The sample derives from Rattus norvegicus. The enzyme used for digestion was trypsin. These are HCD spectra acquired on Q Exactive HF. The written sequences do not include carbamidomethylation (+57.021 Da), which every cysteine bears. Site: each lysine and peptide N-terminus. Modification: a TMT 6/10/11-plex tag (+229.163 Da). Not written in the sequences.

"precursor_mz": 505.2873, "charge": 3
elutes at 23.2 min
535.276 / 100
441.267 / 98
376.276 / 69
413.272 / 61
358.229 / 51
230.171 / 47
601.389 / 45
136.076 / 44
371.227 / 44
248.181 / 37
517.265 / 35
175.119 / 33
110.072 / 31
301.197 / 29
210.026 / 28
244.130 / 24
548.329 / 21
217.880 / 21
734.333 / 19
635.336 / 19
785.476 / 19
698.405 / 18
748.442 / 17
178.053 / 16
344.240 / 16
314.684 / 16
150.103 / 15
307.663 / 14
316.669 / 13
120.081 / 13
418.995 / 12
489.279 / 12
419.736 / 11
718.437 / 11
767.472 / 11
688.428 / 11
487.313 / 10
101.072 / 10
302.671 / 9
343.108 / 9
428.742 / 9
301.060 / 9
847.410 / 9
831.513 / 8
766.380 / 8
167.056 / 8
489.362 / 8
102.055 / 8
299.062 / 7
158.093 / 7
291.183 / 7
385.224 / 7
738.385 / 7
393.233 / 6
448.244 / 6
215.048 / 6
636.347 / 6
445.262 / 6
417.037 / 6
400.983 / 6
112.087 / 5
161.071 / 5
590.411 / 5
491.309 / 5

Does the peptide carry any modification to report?
Negative.

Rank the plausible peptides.
MSSPPPSPQK
Reliability: 99%
Alternatives: nothing close

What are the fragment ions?
101.07 -> imm. Q, 230.17 -> whole tag, 301.20 -> y3^2+, 376.28 -> y1, 448.24 -> b2, 487.31 -> y2-NH3, 517.27 -> b3-H2O, 535.28 -> b3, 601.39 -> y3, 785.48 -> y5

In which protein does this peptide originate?
Fibronectin type III domain containing 3a (Fndc3a, A0A8I6AXU9), residues 221 to 230.

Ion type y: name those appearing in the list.
y1, y3 and y5.